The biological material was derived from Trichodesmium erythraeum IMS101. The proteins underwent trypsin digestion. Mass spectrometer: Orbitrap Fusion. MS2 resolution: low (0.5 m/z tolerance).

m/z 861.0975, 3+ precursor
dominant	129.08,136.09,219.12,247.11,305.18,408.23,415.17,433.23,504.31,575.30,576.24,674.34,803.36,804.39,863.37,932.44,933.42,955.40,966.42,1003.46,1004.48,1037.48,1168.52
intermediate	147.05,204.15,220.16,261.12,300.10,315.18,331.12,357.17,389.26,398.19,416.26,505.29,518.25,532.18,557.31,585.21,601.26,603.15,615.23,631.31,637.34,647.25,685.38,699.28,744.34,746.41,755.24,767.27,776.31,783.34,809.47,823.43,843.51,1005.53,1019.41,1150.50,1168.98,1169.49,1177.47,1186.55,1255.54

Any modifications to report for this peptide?
Nope.

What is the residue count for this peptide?
Residues: 24.

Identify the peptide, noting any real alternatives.
* FVLGEGLEKQESNFAEEVAAQTGK [0.99]

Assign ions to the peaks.
y1 = 147.05, y2 = 204.15, y3 = 305.18, y4 = 433.23, y5 = 504.31, y6 = 575.30, y7 = 674.34, y8 = 803.36, y9 = 932.44, y10 = 1003.46, y11 = 1150.50, y22^2 = 1168.52, b2 = 247.11, b6 = 603.15, b18^2 = 1004.48, y1-H2O = 129.08, y4-H2O = 415.17, y6-H2O = 557.31, b6-H2O = 585.21, a2 = 219.12, a4 = 389.26, a5 = 518.25, y5 isotope = 505.29, y6 isotope = 576.24, y8 isotope = 804.39

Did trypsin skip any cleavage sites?
1, located after K9.

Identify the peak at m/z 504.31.
m/z 504.31, ion y5, the last 5 residues (AQTGK), charge 1+.

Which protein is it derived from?
Elongation factor Ts (tsf, Q116Q3), residues 195 to 218.